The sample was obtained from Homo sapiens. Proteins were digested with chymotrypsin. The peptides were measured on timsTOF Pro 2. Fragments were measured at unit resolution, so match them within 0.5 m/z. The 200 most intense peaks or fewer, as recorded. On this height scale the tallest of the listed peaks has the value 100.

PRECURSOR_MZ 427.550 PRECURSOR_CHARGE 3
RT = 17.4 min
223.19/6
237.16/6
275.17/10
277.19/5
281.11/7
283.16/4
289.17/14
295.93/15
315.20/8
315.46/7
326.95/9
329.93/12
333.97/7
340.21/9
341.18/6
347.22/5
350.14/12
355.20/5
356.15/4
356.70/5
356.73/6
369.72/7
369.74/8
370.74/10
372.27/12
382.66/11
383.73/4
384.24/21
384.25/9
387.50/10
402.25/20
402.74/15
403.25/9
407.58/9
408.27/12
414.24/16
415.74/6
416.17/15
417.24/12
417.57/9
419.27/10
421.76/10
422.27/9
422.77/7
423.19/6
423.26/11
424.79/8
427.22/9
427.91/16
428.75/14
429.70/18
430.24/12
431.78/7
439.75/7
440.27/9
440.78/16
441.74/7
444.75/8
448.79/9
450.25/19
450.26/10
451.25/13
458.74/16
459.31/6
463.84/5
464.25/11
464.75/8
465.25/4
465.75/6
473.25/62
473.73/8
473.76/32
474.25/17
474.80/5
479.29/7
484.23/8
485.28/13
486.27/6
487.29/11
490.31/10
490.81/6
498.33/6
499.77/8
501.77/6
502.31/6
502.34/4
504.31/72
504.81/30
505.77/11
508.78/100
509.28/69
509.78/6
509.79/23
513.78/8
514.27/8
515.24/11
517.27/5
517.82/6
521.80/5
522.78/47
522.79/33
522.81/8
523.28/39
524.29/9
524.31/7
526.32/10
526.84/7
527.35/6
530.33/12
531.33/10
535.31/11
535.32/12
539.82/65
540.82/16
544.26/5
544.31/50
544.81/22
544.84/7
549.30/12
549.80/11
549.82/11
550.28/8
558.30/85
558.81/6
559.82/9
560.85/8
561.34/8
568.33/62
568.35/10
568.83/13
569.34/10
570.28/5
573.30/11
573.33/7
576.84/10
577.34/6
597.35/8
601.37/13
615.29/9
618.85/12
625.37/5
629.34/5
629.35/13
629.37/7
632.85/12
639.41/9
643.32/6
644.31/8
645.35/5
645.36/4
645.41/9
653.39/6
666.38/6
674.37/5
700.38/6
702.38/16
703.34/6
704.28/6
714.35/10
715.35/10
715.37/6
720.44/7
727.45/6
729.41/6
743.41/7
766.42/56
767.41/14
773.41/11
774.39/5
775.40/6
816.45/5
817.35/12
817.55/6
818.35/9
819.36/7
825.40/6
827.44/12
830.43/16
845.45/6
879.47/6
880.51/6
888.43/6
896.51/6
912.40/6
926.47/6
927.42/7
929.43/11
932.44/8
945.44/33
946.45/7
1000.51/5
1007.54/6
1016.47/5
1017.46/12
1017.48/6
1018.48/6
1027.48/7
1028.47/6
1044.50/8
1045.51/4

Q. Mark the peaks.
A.
237.16: y2 +AF
879.47: y9
440.27: y9++
576.84: y11++ +C[Carbamidomethyl]L
289.17: b2 +KC[Carbamidomethyl]
402.25: b3 +L
530.33: b4 +K
645.41: b5 +D
702.38: b6 +G
773.41: b7 +A
387.50: b7++
830.43: b8 +G
945.44: b9 +D
473.25: b9++
1044.50: b10 +V
522.78: b10++
558.30: b11++ +A
384.24: b3-H2O
421.76: precursor-H2O+++
703.34: b6 isotope
774.39: b7 isotope
946.45: b9 isotope
1045.51: b10 isotope

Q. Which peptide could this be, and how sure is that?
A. KC[Carbamidomethyl]LKDGAGDVAF (prob. 90%)